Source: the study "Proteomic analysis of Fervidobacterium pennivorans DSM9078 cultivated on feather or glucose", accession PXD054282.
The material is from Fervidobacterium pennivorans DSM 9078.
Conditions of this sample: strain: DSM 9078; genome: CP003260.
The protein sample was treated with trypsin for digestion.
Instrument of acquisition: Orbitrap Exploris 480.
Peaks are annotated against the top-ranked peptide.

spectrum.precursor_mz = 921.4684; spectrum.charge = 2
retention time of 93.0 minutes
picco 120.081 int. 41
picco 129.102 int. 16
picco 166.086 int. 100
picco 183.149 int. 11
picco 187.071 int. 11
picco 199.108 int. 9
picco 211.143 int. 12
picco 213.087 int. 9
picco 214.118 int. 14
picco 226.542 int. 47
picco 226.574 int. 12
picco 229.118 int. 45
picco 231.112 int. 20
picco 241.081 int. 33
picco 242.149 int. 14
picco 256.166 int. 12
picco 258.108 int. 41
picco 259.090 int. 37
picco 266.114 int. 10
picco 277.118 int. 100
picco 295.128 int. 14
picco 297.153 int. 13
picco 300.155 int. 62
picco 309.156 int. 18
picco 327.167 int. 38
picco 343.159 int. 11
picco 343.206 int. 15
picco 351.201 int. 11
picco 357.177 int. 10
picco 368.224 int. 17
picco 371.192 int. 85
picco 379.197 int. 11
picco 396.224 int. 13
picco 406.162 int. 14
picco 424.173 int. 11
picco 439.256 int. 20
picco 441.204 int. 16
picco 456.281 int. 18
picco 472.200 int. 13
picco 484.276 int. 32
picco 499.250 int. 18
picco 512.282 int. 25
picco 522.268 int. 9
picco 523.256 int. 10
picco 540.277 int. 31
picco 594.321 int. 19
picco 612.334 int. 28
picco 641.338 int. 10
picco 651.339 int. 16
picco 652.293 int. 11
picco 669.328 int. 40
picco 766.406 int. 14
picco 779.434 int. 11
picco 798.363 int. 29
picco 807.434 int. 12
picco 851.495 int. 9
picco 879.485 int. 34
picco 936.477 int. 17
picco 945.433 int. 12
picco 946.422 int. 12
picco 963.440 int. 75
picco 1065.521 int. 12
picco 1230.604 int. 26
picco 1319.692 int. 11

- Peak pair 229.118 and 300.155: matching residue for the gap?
  A difference of 71.037 is observed; it matches alanine (A), residue mass 71.037.

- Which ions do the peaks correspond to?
  y2-18	277.118
y1	166.086
b4	371.192
y9	963.440
b3	300.155
b2	229.118
internal DAA	258.108
F immonium	120.081
internal PTQ	327.167
internal EE	259.090
b9	879.485
internal EE-18	241.081
b5	484.276
internal PTQGGV	540.277
b6	612.334
y12	1230.604
b6-18	594.321
internal PTQ-18	309.156
a5	456.281
b7-18	651.339
internal LQ	242.149
y3-18	406.162
b8	766.406
y2	295.128
internal GGV	214.118
internal LQGP	396.224
internal PL	211.143
y9-17	946.422
internal AAL	256.166
y9-18	945.433
internal DA	187.071
internal GGVE	343.159
y3	424.173
internal PL-28	183.149
b14	1319.692
internal PT	199.108
a9	851.495

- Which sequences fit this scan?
  LDAALQGPLPTQGGVEEF
Est. probability: 0.99
Competing matches: -

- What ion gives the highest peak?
  m/z 277.118 corresponds to y2-18, i.e. the last 2 residues (EF), charge 1+ after loss of water.

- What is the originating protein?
  Fervidolysin (fls, Q93LQ6), residues 461 to 478.

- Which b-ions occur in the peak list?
  b2, b3, b4, b5, b6, b8, b9 and b14.